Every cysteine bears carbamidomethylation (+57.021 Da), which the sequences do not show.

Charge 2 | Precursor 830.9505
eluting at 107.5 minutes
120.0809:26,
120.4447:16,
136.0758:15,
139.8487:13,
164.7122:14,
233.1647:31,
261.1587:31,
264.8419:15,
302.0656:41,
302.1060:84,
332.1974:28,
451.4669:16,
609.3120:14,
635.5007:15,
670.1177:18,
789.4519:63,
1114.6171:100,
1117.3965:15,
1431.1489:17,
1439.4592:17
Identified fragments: y7 at 789.4519, y10 +PLD at 1114.6171, b2 +IF at 261.1587, b3 +A at 332.1974, a2 at 233.1647, F immonium at 120.0809
Top candidate: IFANTPLDPVLGEFK
Certainty: highly likely
Alternatives: n/a
Theoretical neutral mass: 1659.8872 Da; Protein: Probable succinyl-diaminopimelate desuccinylase (BSQ49_02210, A0A3Q8CB98); Location: 212-226; Organism: Liquorilactobacillus hordei; Neutral mass: 1659.886 Da; Order not shown by the fragments: I1-F2, N4-T5, P6-D8, P9-K15

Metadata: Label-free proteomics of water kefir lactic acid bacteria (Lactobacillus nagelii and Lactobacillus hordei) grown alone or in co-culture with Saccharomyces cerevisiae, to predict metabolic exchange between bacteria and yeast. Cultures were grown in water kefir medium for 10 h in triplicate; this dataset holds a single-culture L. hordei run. Recorded for this sample: organism: Liquorilactobacillus hordei; strain: TMW 1.1822; material: whole culture cells; treatment: none (single culture); time: 10 hour; medium: water kefir medium. Enzyme: trypsin. The spectra come from Q Exactive HF, and fragmentation was by HCD.